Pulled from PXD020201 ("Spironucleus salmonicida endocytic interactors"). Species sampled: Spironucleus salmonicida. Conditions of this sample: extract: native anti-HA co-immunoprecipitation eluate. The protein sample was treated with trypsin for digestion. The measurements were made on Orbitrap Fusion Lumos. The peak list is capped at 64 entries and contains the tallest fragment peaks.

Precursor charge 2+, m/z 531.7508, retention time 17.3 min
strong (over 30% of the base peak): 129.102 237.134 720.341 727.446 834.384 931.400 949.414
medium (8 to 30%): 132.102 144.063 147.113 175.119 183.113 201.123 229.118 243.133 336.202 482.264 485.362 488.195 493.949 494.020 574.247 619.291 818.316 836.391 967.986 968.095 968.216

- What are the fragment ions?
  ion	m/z
y1+	132.102
a2+	201.123
b2+	229.118
y2-H2O+	243.133
internal-KDDE	488.195
y5+	619.291
y6+	720.341
y7+	834.384
b8+	931.400
y8+	949.414

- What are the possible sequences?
  #1 IDNTKDDEL: confident

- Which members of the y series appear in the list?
  y1, y5, y6, y7 and y8.

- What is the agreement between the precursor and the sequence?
  The mass error is -0.6 ppm, as the calculated m/z is 531.7511.

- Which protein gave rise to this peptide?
  PP-loop superfamily protein (SS50377_18699, V6LCA2), residues 261 to 269.

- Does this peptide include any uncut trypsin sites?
  The number of missed sites is 1: after K5.